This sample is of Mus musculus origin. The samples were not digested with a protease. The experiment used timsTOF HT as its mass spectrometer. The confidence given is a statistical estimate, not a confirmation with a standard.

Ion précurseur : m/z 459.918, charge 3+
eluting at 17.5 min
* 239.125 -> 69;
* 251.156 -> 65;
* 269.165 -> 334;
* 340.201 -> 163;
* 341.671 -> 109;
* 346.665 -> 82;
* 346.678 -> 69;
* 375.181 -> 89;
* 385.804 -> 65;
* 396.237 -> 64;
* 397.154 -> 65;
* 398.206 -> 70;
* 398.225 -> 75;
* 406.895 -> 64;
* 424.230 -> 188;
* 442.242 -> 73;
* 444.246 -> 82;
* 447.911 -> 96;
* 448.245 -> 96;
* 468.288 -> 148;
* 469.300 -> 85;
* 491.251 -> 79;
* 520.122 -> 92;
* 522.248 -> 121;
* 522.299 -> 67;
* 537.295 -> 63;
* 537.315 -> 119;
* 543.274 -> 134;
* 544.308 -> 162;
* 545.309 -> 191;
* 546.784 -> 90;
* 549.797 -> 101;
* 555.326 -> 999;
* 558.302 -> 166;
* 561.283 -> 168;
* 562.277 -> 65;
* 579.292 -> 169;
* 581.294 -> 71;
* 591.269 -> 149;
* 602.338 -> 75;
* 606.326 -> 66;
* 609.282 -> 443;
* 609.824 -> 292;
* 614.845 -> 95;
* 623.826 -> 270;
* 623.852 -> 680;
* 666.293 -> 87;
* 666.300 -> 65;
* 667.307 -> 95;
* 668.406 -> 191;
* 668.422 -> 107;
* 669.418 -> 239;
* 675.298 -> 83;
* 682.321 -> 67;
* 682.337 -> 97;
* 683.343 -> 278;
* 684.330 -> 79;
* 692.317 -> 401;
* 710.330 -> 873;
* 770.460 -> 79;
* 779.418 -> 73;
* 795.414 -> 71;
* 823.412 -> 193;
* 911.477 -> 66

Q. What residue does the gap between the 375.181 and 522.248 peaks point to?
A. For a gap of 147.067, the match is phenylalanine (F), with residue mass 147.068.

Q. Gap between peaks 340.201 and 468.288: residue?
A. Peak-to-peak difference 128.087; matches lysine (K), residue mass 128.095.

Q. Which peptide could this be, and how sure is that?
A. {"MSRFSTLSKAHL": 0.99}

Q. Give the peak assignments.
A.
  269.165 y2
  340.201 y3
  346.665 b6-H2O 2+
  375.181 b3
  424.230 int SKAH
  468.288 y4
  522.248 b4
  537.315 y5-H2O
  546.784 b10-NH3 2+
  555.326 y5
  591.269 b5-H2O
  609.282 b5
  614.845 y11-H2O 2+
  623.826 b11 2+
  623.852 y11 2+
  668.406 y6
  682.337 a6
  692.317 b6-H2O
  710.330 b6
  795.414 a7
  823.412 b7

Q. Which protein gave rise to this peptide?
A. Peroxisomal sarcosine oxidase (Pipox, Q9D826), residues 379 to 390.

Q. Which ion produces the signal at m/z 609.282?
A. Peak at m/z 609.282, assigned b5: the first 5 residues (MSRFS), charge 1+.

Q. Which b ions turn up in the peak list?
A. b3, b4, b5, b6, b7 and b11.

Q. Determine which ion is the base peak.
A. The peak at m/z 555.326 is the ion y5, which here means the last 5 residues (SKAHL), charge 1+.